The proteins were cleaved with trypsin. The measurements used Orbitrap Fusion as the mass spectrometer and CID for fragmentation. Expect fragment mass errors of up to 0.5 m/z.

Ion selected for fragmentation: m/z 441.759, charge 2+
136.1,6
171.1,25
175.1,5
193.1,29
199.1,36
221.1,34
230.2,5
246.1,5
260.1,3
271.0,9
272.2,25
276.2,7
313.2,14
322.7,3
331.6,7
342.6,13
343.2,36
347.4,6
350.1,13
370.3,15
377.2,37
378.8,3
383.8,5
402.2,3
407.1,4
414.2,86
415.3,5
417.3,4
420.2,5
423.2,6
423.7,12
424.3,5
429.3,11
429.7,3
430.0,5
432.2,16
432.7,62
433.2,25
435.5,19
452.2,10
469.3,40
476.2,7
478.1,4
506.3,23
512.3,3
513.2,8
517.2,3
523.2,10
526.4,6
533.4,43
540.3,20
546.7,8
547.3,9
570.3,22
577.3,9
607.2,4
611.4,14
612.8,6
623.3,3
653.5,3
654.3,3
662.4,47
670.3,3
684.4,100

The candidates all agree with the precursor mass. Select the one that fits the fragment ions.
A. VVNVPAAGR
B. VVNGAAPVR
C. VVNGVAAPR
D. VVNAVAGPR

Answer: C

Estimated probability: 99%
Peak labels: a2 at 171.1, y1 at 175.1, b2 at 199.1, y2 at 272.2, b3 at 313.2, y7(2+) at 342.6, y3 at 343.2, b4 at 370.3, y4 at 414.2, y4 isotope at 415.3, parent-H2O(2+) at 432.7, b5-NH3 at 452.2, b5 at 469.3, y5 at 513.2, b6-NH3 at 523.2, b6 at 540.3, y6 at 570.3, b7 at 611.4, y7 at 684.4